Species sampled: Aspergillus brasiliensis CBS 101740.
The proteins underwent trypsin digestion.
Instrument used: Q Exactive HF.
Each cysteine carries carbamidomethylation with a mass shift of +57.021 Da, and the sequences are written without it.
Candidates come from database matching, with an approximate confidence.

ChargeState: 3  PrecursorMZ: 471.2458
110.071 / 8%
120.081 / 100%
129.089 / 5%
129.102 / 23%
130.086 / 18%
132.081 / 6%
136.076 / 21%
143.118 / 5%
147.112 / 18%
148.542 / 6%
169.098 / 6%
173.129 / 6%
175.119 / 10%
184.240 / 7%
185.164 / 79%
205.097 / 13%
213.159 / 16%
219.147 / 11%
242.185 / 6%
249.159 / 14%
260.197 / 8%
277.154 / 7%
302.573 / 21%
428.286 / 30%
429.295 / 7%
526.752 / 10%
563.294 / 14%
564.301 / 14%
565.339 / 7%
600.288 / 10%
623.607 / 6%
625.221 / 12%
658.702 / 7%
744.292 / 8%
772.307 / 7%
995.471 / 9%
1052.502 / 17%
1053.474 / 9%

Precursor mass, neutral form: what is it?
Evaluating 3 × (m/z − 1.00728) gives 1410.716 Da.

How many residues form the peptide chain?
13 residues long.

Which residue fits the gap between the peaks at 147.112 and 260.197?
gap=113.085; residue=leucine or isoleucine (L/I); residue mass=113.084

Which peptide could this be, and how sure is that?
LVFGGDEEHPAIK (high)

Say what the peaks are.
110.07: imm. H | 120.08: imm. F | 129.10: y1-H2O+ | 130.09: y1-NH3+ | 147.11: y1+ | 169.10: internal-PA | 185.16: a2+ | 205.10: internal-FG | 213.16: b2+ | 242.19: y2-H2O+ | 260.20: y2+ | 428.29: y4+ | 526.75: y10++ | 565.34: y5+ | 600.29: y11++ | 995.47: y9+ | 1052.50: y10+

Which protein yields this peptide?
Sulfate adenylyltransferase (MET3, A0A1L9V2V9), residues 133 to 145.